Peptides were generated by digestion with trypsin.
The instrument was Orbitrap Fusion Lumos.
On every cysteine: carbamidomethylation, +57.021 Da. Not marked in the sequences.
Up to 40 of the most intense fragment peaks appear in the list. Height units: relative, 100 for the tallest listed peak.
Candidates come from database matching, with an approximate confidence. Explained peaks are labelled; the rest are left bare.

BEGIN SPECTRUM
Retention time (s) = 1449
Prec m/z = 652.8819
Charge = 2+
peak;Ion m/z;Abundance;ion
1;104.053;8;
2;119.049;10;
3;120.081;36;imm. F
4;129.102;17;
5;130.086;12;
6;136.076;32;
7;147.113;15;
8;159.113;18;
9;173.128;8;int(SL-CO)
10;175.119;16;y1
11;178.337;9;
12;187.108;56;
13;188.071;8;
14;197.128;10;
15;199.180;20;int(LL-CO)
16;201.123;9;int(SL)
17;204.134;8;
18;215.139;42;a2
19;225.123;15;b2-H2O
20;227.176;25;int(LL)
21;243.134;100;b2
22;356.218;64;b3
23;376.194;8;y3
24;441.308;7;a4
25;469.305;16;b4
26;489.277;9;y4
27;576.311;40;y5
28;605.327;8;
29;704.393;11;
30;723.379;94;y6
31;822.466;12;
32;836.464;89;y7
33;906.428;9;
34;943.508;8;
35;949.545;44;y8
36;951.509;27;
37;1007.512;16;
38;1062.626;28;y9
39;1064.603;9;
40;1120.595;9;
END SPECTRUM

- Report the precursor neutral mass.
  Neutral mass = 2 × (m/z − 1.00728) = 1303.749 Da.

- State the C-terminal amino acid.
  R (arginine).

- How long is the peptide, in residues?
  Its length is 11 residues.

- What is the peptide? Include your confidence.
  LELLLFSLNSR
Conf.: confident